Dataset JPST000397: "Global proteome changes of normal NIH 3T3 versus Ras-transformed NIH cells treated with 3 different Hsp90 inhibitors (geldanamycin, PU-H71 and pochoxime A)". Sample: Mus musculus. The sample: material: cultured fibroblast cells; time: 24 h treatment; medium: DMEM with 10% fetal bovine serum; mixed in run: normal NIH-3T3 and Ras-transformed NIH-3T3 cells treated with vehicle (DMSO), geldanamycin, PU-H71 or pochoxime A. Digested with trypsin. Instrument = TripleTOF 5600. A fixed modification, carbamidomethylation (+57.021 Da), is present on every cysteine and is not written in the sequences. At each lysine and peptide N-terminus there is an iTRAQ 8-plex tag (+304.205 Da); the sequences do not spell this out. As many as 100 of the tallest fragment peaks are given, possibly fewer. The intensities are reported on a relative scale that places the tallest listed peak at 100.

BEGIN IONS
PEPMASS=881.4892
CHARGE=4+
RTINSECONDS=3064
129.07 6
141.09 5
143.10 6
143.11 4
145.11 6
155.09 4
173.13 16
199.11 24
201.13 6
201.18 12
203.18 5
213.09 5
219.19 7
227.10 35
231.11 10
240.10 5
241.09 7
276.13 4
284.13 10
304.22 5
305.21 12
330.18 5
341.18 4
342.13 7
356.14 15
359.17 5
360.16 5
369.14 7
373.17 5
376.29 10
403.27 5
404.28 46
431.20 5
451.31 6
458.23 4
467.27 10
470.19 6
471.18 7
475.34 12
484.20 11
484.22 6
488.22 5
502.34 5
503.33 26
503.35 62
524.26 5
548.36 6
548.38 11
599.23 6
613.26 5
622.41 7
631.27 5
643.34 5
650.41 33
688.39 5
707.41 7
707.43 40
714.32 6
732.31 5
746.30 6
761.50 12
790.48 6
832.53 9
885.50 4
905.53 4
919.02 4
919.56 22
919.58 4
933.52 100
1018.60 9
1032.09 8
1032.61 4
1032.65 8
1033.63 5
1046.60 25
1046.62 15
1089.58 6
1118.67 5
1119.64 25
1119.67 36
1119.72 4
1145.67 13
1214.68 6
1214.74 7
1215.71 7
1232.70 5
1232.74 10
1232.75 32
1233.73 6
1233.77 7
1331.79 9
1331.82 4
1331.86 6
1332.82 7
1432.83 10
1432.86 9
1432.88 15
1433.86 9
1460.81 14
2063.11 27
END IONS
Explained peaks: 451.31 y1+ +K, 548.38 y2+ +P, 761.50 y4+ +GR, 832.53 y5+ +A, 919.56 y6+ +S, 1032.65 y7+ +L, 1119.67 y8+ +S, 1232.75 y9+ +L, 1331.82 y10+ +V, 1432.88 y11+ +T, 790.48 y12++ +F, 919.02 y14++ +EQ, 2063.11 y16+ +PE, 1032.09 y16++, 688.39 y16+++, 1089.58 y17++ +D, 404.28 b1+ +V, 503.35 b2+ +V, 650.41 b3+ +F, 707.43 b4+ +G, 933.52 b6+ +PE, 1046.62 b7+ +L, 1145.67 b8+ +V, 1232.74 b9+ +S, 1460.81 b11+ +LD, 1214.74 y9-H2O+, 1215.71 y9-NH3+, 1214.68 b9-H2O+, 376.29 a1+, 475.34 a2+, 622.41 a3+, 905.53 a6+, 1432.83 a11+, 129.07 AG internal, 213.09 DP internal, 227.10 PE internal, 276.13 QF internal, 356.14 PEE internal, 484.20 PEEQ internal, 631.27 PEEQF internal, 732.31 PEEQFT internal, 305.21 whole tag, 1332.82 y10+ iso1
Peptide matches:
1) VVFGPELVSLDPEEQFTVLSLSAGRPK - 99%
Elemental formula: C147[13C]14H260N38[15N]2O47
Explained intensity: 62%
Bonds covered: 22 of 26
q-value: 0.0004
Taxon: Mus musculus
Measured neutral mass: 3521.928 Da